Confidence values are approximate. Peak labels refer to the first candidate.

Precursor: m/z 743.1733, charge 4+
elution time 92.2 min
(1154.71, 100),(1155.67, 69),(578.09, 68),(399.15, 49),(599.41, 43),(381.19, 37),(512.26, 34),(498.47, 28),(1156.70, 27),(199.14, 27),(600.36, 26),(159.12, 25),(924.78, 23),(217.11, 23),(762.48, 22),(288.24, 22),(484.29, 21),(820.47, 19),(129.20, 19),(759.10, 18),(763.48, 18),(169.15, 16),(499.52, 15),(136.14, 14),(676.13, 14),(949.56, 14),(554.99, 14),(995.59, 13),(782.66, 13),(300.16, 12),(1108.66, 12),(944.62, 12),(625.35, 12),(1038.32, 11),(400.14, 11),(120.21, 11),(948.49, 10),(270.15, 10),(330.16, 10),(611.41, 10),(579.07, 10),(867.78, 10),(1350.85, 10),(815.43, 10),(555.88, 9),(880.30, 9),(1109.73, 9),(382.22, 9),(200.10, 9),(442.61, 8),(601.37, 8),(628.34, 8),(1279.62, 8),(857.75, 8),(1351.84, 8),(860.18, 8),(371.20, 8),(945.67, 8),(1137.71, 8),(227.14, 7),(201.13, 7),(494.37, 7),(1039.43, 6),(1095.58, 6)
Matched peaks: 815.43 y7 | 944.62 y8 +E | 1154.71 y10 +PL | 578.09 y10^2 | 676.13 y12^2 +PV | 924.78 y16^2 | 1038.32 y18^2 +NL | 759.10 y20^3 +AQ | 782.66 y21^3 +A | 820.47 y22^3 +L | 270.15 b3 +(pyro)-QAS | 399.15 b4 +E | 512.26 b5 +I | 625.35 b6 +L | 381.19 b4-H2O | 494.37 b5-H2O | 484.29 a5 | 1350.85 y12 or y24^2 | 382.22 b4-H2O iso1 | 400.14 b4 iso1 | 945.67 y8 iso1 | 1155.67 y10 iso1
Best match: (pyro)-QASEILAAQNLLQKQPVPLEQVEALKK, very likely
Mods: cyclisation to pyroglutamate on the N-terminus
Molecular formula: C133H225N35O41
Calculated mass: 2968.6597 Da
Mass error: +1.5 ppm
Intensity explained: 49%
Taxon: Mus musculus
Measured neutral mass: 2968.664 Da
Stretches of unproven order: Q1-S3, A8-Q9, N10-L11, L12-Q15, P16-V17, P18-L19, Q21-K27

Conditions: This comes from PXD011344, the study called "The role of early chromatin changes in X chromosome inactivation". The origin of the sample is Mus musculus. Experimental condition: strain: TX1072 female embryonic stem cell line or derived clone; material: embryonic stem cell nuclear extract; extract: anti-FLAG immunoprecipitation, on-bead digest. Enzyme: trypsin. Precursors were fragmented using HCD; instrument: Orbitrap Fusion. The fragment scans are low resolution (about ±0.5 m/z).